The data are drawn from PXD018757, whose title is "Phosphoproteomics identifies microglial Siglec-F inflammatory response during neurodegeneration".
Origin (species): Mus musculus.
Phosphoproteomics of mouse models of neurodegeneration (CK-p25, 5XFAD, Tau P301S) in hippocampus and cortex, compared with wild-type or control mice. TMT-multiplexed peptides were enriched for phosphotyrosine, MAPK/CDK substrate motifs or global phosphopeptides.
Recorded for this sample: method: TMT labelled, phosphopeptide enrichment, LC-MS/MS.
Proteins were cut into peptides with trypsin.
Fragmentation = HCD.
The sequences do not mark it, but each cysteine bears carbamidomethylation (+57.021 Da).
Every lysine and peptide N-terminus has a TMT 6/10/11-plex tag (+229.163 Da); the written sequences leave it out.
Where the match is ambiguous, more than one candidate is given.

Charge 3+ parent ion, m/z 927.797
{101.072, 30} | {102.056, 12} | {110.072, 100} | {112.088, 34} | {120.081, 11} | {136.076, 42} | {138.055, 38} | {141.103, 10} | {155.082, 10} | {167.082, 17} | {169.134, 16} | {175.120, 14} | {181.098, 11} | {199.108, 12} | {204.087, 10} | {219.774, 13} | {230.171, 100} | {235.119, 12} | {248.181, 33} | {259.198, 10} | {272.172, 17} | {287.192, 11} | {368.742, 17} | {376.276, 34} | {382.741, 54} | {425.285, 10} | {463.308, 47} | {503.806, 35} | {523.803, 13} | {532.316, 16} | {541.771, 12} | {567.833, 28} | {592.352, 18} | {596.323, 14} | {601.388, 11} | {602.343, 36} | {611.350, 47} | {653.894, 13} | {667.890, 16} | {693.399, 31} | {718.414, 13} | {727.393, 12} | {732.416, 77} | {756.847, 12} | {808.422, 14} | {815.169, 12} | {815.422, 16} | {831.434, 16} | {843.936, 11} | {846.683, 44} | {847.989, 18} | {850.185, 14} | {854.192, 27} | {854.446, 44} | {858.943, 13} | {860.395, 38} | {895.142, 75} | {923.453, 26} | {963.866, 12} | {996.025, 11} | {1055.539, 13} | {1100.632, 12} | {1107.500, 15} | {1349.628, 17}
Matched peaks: 376.276 = y1 +K, 463.308 = y2 +S, 592.352 = y3 +E, 693.399 = y4 +T, 808.422 = y5 +D, 923.453 = y6 +D, 382.741 = b4++, 503.806 = b6++ +IE, 532.316 = b7++ +G, 567.833 = b8++ +A, 611.350 = b9++ +S, 667.890 = b10++ +L, 732.416 = b11++ +E, 1107.500 = y8-H3PO4, 1349.628 = y10-H3PO4, 523.803 = b7-NH3++, 602.343 = b9-H2O++, 895.142 = prec-H3PO4+++, 101.072 = immonium Q, 102.056 = immonium E, 110.072 = immonium H, 112.088 = immonium R-NH3, 230.171 = tag ion
Call: RQLHIEGASLELS(+79.97)DDDTESK [high]
Explained intensity: 55%
Source protein: Myosin-10 (Myh10, Q61879)
Position in protein: 1944-1963
Protein's organism: Mus musculus
Stretches of unproven order: R1-H4, I5-E6, L12-D14